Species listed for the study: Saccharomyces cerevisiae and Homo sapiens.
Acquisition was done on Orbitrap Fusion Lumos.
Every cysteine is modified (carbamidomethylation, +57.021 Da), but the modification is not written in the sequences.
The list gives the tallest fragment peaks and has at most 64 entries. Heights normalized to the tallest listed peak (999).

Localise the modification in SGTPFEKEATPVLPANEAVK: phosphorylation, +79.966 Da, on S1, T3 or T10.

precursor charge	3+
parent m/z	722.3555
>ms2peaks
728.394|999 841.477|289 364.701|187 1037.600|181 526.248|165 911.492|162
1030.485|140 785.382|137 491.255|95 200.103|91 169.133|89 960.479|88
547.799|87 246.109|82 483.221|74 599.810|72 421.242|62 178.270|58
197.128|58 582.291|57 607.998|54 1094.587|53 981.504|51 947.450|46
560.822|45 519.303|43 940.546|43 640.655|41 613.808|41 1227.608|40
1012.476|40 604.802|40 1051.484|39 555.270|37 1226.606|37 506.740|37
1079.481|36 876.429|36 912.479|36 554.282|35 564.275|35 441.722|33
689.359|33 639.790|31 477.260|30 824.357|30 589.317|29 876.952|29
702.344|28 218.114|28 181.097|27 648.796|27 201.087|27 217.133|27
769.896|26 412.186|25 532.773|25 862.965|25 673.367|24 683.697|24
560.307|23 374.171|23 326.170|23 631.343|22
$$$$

The modification lies on T10, hence SGTPFEKEAT(+79.97)PVLPANEAVK. T10 accounts for b3 at 246.109 and b9 at 947.450, which T3 cannot do. A fit to b3 at 246.109 and b9 at 947.450 is obtained with T10 and not with S1.

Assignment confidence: very strong
Peaks accounted for: y5 560.307 | y6 +A 631.343 | y7 +P 728.394 | y7^2 364.701 | y8 +L 841.477 | y8^2 421.242 | y9 +V 940.546 | y10 +P 1037.600 | y10^2 519.303 | y17^3 640.655 | b3 +SGT 246.109 | b9 947.450 | y11-H3PO4^2 560.822 | y16-H3PO4^2 862.965 | y17-H3PO4^2 911.492 | b10-H3PO4 1030.485 | b11-H3PO4^2 564.275 | b12-H3PO4 1226.606 | b12-H3PO4^2 613.808 | a3 218.114 | internal PV-CO 169.133 | internal PV 197.128 | internal EA 201.087 | internal PFE 374.171 | internal PANE 412.186 | internal PANEA 483.221 | internal PANEAV 582.291 | internal PFEKEA 702.344 | b12-H3PO4 13C 1227.608